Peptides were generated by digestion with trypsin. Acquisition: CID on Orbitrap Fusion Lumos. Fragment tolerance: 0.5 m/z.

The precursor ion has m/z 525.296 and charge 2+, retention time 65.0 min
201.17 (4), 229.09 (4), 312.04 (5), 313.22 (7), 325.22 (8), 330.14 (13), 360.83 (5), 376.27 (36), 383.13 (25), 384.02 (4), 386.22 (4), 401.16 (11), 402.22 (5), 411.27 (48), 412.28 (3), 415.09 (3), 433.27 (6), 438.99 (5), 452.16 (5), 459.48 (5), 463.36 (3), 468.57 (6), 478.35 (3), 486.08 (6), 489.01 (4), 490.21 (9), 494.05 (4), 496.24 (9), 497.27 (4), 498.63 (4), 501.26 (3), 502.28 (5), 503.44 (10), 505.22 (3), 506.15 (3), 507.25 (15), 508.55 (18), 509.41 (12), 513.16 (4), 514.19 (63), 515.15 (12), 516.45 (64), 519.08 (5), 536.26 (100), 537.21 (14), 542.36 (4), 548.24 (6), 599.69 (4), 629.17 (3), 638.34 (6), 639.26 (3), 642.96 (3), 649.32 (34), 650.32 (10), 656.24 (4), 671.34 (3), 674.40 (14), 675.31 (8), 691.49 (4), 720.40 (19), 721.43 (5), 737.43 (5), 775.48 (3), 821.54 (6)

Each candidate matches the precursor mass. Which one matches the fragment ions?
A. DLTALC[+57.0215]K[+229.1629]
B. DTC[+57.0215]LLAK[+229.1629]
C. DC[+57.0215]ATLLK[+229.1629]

Answer: A
Matched ions (b and y): 12 for A, 3 for B and 3 for C.

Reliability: confident
Ions assigned:
* 201.17 = a2
* 229.09 = b2
* 312.04 = b3-H2O
* 330.14 = b3
* 376.27 = y1
* 383.13 = b4-H2O
* 384.02 = b4-H2O 13C
* 401.16 = b4
* 411.27 = y5^2
* 496.24 = b5-H2O
* 497.27 = b5-H2O 13C
* 514.19 = b5
* 515.15 = b5 13C
* 516.45 = prec-H2O^2
* 536.26 = y2
* 537.21 = y2 13C
* 649.32 = y3
* 650.32 = y3 13C
* 656.24 = b6-H2O
* 674.40 = b6
* 675.31 = b6 13C
* 720.40 = y4
* 721.43 = y4 13C